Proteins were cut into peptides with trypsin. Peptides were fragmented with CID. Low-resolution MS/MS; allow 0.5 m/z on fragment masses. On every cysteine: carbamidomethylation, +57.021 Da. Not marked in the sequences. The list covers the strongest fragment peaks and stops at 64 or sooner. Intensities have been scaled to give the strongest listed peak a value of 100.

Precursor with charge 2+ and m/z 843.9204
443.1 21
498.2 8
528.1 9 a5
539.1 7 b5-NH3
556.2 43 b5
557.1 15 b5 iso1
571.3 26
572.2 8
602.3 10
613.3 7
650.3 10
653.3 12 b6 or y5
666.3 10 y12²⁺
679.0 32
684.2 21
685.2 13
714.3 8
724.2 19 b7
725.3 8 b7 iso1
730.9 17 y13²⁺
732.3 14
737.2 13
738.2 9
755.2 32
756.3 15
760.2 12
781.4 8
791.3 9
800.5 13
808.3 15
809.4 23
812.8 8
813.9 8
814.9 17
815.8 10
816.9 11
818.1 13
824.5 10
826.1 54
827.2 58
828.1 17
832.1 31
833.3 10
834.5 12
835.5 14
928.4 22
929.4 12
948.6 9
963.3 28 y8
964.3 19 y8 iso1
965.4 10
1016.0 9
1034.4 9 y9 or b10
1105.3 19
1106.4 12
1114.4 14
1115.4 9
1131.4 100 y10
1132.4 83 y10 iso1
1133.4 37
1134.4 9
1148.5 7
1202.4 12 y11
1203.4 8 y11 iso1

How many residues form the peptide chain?
The peptide is 15 residues long.

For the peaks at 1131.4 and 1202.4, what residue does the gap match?
The match is alanine (A): gap 71.0, residue mass 71.0.

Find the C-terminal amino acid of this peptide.
R, that is, arginine.

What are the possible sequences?
- IIEEAPAPNVTDDFR - 99%

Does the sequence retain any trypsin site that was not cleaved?
None present.

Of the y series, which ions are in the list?
y8, y10, y11, y12 and y13.